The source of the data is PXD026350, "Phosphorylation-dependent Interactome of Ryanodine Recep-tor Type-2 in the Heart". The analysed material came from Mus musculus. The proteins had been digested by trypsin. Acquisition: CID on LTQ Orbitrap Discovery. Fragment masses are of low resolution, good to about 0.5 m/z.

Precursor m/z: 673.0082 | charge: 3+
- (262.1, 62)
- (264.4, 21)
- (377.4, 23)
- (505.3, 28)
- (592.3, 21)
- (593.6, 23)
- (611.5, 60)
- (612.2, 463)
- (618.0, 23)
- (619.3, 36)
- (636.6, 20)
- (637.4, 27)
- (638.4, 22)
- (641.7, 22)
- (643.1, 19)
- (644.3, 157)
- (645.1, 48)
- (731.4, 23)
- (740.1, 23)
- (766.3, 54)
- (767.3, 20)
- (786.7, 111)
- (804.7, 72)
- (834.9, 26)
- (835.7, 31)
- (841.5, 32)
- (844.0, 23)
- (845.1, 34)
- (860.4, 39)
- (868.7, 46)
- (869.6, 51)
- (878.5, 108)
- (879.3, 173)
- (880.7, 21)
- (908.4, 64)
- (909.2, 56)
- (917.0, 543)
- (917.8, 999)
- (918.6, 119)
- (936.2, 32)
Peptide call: SPPQEQINMLLNFKDDK (prob. 99%)
PTMs: none | Theoretical neutral mass: 2015.9986 Da | Mass error: +2.1 ppm | Cleavages seen: 9 of 16 | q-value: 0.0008 | Protein: Ryanodine receptor 2 (Ryr2, E9Q401) | Residues: 1966-1982 | Protein's organism: Mus musculus | Observed mass: 2016.003 Da | Order taken from the database: Q4-E5, Q6-I7, N8-L10, N12-F13, K14-D15, D16-K17
Peak identities:
- (262.1, 62) (y2)
- (264.4, 21) (unknown)
- (377.4, 23) (unknown)
- (505.3, 28) (y4)
- (592.3, 21) (unknown)
- (593.6, 23) (unknown)
- (611.5, 60) (unknown)
- (612.2, 463) (unknown)
- (618.0, 23) (unknown)
- (619.3, 36) (y10²⁺)
- (636.6, 20) (unknown)
- (637.4, 27) (unknown)
- (638.4, 22) (unknown)
- (641.7, 22) (unknown)
- (643.1, 19) (unknown)
- (644.3, 157) (y16³⁺)
- (645.1, 48) (unknown)
- (731.4, 23) (unknown)
- (740.1, 23) (y12²⁺)
- (766.3, 54) (y6)
- (767.3, 20) (y6 iso1)
- (786.7, 111) (unknown)
- (804.7, 72) (unknown)
- (834.9, 26) (unknown)
- (835.7, 31) (unknown)
- (841.5, 32) (unknown)
- (844.0, 23) (unknown)
- (845.1, 34) (unknown)
- (860.4, 39) (unknown)
- (868.7, 46) (y14²⁺)
- (869.6, 51) (unknown)
- (878.5, 108) (b15²⁺)
- (879.3, 173) (y7)
- (880.7, 21) (unknown)
- (908.4, 64) (unknown)
- (909.2, 56) (unknown)
- (917.0, 543) (y15²⁺)
- (917.8, 999) (unknown)
- (918.6, 119) (unknown)
- (936.2, 32) (unknown)